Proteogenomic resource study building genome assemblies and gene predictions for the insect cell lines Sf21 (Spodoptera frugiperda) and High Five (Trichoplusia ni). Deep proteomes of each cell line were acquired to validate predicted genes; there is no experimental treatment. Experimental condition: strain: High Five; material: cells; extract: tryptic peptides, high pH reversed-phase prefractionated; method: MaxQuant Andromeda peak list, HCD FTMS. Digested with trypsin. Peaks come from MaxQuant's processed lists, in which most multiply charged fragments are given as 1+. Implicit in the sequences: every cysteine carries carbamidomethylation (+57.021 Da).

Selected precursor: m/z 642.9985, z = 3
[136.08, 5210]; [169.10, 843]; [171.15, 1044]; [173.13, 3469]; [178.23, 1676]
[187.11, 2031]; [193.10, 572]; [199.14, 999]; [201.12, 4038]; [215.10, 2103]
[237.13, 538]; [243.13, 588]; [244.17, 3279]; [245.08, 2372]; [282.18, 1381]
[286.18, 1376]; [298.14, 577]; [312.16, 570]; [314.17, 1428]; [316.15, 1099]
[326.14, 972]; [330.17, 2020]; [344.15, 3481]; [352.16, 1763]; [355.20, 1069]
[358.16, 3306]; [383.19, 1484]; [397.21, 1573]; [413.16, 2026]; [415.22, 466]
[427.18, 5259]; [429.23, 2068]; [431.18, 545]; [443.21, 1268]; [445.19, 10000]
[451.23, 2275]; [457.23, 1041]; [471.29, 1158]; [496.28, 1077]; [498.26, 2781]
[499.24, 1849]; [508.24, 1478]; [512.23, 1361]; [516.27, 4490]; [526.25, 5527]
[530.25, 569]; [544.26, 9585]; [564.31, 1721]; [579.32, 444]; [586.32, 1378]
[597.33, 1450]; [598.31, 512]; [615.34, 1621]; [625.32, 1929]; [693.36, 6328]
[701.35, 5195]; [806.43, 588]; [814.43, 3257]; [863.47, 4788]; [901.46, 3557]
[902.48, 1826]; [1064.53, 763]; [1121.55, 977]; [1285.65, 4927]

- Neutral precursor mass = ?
  The calculation (m/z − 1.00728) × 3 returns 1925.974 Da.

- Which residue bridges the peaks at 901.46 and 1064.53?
  Between the peaks lies a gap of 163.07, matching tyrosine (Y), for which the residue mass is 163.06.

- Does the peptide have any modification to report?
  Nope.

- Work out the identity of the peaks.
  y2+ +PK	244.17
y4+ +VQ	471.29
y5+ +D	586.32
y6+ +D	701.35
y7+ +L	814.43
y8+ +S	901.46
y9+ +Y	1064.53
y10+ +G	1121.55
b2+ +VH	237.13
b3+ +D	352.16
b4+ +V	451.23
b5+ +I	564.31
b6+ +E	693.36
b7+ +I	806.43
b8+ +G	863.47
y3-NH3+	355.20
int SLD-H2O	298.14
int SLD	316.15
int LDD	344.15
int SLDD	431.18
int LDDV	443.21
int DVIE	457.23
immonium Y	136.08

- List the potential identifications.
  VHDVIEIGYSLDDVQPK - very strong

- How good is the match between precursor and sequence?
  Theoretical m/z 642.9984; mass error +0.1 ppm.